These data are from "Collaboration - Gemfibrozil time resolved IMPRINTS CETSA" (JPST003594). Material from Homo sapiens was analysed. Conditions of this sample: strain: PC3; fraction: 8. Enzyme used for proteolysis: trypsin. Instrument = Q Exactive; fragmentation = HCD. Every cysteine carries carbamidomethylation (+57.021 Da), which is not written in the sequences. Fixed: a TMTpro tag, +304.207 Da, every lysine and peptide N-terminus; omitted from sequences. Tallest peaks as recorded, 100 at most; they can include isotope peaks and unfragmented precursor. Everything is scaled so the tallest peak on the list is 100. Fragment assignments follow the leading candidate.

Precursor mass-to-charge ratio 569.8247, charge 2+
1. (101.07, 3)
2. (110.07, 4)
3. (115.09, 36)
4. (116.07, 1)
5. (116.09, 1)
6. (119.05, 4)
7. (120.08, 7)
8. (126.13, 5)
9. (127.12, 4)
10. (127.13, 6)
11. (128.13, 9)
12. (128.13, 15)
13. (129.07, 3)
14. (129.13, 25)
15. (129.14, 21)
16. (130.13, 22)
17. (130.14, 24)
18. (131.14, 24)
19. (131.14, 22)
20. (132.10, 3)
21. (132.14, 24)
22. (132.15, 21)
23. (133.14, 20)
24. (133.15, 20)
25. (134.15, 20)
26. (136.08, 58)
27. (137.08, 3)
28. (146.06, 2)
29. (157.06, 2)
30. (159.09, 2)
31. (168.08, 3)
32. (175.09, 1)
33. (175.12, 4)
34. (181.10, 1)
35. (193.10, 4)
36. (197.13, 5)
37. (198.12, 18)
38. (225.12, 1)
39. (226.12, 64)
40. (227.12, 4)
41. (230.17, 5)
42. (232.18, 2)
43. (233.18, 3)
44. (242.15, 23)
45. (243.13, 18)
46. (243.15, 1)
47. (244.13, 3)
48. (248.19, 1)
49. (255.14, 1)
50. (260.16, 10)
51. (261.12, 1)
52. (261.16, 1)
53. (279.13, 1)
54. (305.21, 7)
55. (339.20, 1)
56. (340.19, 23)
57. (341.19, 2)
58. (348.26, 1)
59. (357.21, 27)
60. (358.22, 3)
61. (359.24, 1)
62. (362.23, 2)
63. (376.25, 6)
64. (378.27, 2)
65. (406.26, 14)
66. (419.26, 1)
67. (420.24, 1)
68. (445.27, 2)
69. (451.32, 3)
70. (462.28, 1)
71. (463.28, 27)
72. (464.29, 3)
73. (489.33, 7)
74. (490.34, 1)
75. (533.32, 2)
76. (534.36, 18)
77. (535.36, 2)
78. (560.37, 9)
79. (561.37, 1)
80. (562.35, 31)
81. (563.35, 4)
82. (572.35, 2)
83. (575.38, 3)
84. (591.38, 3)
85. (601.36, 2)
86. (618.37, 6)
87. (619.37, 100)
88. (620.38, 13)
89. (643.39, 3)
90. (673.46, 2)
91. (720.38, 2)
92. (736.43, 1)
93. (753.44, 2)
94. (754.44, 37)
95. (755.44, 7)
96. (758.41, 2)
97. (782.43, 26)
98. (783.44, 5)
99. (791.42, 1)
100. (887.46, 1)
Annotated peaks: 260.16 [y2 +QL], 357.21 [y3 +P], 406.26 [b1 +T], 463.28 [b2 +G], 562.35 [b3 +V], 619.37 [b4 +G], 782.43 [b5 +Y], 242.15 [y2-H2O], 243.13 [y2-NH3], 339.20 [y3-H2O], 340.19 [y3-NH3], 445.27 [b2-H2O], 601.36 [b4-H2O], 378.27 [a1], 534.36 [a3], 591.38 [a4], 754.44 [a5], 198.12 [PQ-CO internal], 226.12 [PQ internal], 261.12 [YP internal], 101.07 [Imm-Q], 136.08 [Imm-Y], 305.21 [whole tag], 126.13 [reporter], 127.12 [reporter], 127.13 [reporter], 128.13 [reporter], 128.13 [reporter], 129.13 [reporter], 129.14 [reporter], 130.13 [reporter], 130.14 [reporter], 131.14 [reporter], 131.14 [reporter], 132.14 [reporter], 132.15 [reporter], 133.14 [reporter], 133.15 [reporter], 134.15 [reporter], 137.08 [Imm-Y iso1], 227.12 [PQ internal iso1], 243.15 [y2-H2O iso1], 261.16 [y2 iso1], 341.19 [y3-NH3 iso1], 358.22 [y3 iso1], 464.29 [b2 iso1], 535.36 [a3 iso1], 563.35 [b3 iso1], 620.38 [b4 iso1], 755.44 [a5 iso1], 783.44 [b5 iso1]
Candidate: TGVGYPQL (prob. 99%)
Molecular formula: C46[13C]7H84N10[15N]2O15 | Monoisotopic mass: 1137.6355 Da | Precursor mass error: -0.5 ppm | Share of listed intensity explained: 84% | Backbone bonds with an ion: 6 of 7 | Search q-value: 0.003 | Order taken from the database: Q7-L8